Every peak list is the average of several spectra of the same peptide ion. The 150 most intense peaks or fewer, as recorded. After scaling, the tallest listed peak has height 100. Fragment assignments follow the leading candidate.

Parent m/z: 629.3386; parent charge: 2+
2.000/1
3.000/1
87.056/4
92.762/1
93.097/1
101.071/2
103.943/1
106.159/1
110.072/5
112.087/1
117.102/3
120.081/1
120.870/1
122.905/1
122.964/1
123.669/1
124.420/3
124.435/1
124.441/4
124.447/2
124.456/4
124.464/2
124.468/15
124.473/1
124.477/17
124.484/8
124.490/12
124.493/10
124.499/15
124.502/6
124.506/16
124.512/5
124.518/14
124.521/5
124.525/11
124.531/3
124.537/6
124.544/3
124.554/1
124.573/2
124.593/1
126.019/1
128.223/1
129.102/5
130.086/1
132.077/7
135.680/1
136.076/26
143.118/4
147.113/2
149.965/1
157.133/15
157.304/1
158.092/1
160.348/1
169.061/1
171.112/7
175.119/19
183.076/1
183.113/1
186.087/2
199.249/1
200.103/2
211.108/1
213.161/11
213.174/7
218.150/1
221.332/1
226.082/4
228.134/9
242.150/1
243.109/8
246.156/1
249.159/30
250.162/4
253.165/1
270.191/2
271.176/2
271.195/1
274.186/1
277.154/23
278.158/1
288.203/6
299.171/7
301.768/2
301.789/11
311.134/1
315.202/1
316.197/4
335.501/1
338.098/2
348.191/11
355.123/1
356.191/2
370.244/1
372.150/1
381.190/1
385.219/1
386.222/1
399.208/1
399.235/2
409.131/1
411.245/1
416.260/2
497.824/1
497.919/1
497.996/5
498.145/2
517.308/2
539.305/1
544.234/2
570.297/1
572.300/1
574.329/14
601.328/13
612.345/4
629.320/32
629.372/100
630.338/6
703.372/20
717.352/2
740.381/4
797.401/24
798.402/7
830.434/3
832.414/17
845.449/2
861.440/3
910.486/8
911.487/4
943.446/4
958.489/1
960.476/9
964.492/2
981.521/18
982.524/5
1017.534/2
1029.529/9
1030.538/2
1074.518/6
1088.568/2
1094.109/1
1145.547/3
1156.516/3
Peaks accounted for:
* 249.16 = a2
* 136.08 = imm. Y
* 797.40 = y7
* 277.15 = b2
* 175.12 = y1
* 981.52 = y9
* 348.19 = b3
* 910.49 = y8
* 798.40 = y7+i
* 982.52 = y9+i
* 110.07 = imm. H
* 87.06 = imm. N
* 740.38 = y6
* 911.49 = y8+i
* 250.16 = a2+i
* 964.49 = y9-NH3
* 101.07 = imm. Q
* 278.16 = b2+i
* 112.09 = imm. R-NH3
* 411.25 = y3
* 158.09 = y1-NH3
* 274.19 = y2
* 539.31 = y4
* 399.21 = y7^2
* 242.15 = ALG internal
Assignment: YLALGSNQHVR
Probability correct: 99%
Mods: none | Elemental formula: C55H88N18O16 | Intensity explained: 25%

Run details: Sample: Escherichia coli. The spectra were recorded with HCD fragmentation.